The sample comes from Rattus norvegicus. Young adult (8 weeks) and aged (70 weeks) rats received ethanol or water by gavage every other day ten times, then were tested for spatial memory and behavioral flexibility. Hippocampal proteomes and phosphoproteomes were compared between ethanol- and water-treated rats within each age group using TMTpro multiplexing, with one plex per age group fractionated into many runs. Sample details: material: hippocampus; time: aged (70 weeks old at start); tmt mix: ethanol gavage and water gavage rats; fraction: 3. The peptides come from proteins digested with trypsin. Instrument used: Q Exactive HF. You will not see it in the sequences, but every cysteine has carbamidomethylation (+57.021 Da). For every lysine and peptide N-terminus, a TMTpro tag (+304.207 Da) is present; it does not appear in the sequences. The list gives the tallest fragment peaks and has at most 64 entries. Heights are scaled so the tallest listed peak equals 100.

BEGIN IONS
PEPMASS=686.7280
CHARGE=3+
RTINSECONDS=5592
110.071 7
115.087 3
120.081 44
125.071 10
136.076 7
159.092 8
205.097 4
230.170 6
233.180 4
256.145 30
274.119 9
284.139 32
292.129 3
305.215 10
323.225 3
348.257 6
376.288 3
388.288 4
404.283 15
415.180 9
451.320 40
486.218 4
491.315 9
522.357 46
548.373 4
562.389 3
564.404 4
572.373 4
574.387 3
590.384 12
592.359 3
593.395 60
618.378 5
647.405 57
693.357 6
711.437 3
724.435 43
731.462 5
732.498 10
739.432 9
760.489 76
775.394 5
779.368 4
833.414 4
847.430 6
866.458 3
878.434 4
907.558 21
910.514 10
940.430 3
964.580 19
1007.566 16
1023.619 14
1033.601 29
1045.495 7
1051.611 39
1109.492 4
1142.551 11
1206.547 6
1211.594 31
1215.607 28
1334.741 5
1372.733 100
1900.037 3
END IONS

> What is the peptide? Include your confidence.
1. VSVGIFGSPWMAAK, near certain

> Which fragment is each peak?
120.081 immonium F | 159.092 immonium W | 205.097 int(FG) | 256.145 int(PW-CO) | 274.119 int(FGS-H2O) | 284.139 int(PW) | 292.129 int(FGS) | 305.215 whole tag | 376.288 a1 | 404.283 b1 | 415.180 int(PWM) | 451.320 y1 | 486.218 int(PWMA) | 491.315 b2 | 522.357 y2 | 562.389 a3 | 572.373 b3-H2O | 590.384 b3 | 593.395 y3 | 647.405 b4 | 724.435 y4 | 732.498 a5 | 760.489 b5 | 907.558 b6 | 910.514 y5 | 964.580 b7 | 1007.566 y6 | 1023.619 a8 | 1033.601 b8-H2O | 1051.611 b8 | 1334.741 b10
Another precursor seems to contribute: SISFIPPDGEFELM[Oxidation]R, 3+, precursor 686.69. Ions: 592.359 b3 | 739.432 b4 | 1109.492 y9 | 1206.547 y10